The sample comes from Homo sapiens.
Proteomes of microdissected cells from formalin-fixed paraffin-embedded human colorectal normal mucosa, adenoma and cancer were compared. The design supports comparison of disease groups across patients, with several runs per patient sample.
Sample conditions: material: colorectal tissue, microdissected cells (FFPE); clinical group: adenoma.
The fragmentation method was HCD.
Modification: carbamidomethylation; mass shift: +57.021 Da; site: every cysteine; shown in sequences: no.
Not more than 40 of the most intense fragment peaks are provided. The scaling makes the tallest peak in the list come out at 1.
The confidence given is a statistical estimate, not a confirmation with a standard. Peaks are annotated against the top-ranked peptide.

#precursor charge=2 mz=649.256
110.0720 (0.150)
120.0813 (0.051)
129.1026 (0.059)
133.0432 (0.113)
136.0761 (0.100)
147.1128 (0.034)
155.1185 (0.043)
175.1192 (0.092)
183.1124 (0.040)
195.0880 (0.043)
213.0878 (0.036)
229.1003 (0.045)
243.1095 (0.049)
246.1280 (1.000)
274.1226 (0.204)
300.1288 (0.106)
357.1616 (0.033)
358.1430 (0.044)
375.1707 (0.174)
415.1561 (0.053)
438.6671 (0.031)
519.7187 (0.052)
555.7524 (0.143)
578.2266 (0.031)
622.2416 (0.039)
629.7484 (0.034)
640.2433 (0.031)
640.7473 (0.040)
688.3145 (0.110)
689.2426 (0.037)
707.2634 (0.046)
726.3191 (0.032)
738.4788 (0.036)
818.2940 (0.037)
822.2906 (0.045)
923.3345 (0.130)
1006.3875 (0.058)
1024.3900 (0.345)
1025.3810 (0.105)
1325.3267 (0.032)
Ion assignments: 246.1280 (a2), 1024.3900 (y9), 274.1226 (b2), 375.1707 (b3), 110.0720 (imm(H)), 923.3345 (y8), 133.0432 (a1), 300.1288 (y3), 136.0761 (imm(Y)), 1006.3875 (y9-H2O), 415.1561 (y4), 243.1095 (y2), 707.2634 (y6), 822.2906 (y7), 195.0880 (internal-GH), 640.7473 (parent-NH3^2), 689.2426 (y6-H2O), 357.1616 (b3-H2O), 578.2266 (y5), 640.2433 (parent-H2O^2)
Candidate sequences: {"CLTTDEYDGHS": 0.99}
Formula: C52H76N14O23S; Share of listed intensity explained: 72%; Bond coverage: 8 of 10; From protein: Flavin reductase (NADPH) (BLVRB, P30043); Neutral mass: 1296.497 Da; Order not shown by the fragments: C1-L2, H10-S11